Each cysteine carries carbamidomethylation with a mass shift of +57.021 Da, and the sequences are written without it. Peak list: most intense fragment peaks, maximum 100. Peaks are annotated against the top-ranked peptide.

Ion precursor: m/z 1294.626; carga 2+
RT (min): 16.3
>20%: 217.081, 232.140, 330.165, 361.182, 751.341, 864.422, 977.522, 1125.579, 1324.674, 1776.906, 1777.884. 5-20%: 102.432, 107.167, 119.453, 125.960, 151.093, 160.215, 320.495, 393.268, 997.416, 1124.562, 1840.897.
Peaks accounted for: y2 (232.140), y3 (361.182), y6 (751.341), y7 (864.422), y8 (977.522), y9 (1124.562), y11 (1324.674), y16 (1840.897), b2 (217.081), b3 (330.165)
First choice: SELMSVTPNTGM[+15.9949]SLFIINFEEGR
Match confidence: high
Mods: oxidation on M12; Matched intensity: 67%; Precursor neutral mass: 2587.237 Da; Order not fixed by the main ion series: S1-E2, M4-T7, P8-M12, S13-L14, N18-E20, G22-R23

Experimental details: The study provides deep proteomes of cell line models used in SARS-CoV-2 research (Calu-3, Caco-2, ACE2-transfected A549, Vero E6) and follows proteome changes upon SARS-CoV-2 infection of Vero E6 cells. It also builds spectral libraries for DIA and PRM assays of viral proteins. Experimental condition: material: cells. The protease used was trypsin. MS/MS acquired on Orbitrap Fusion Lumos.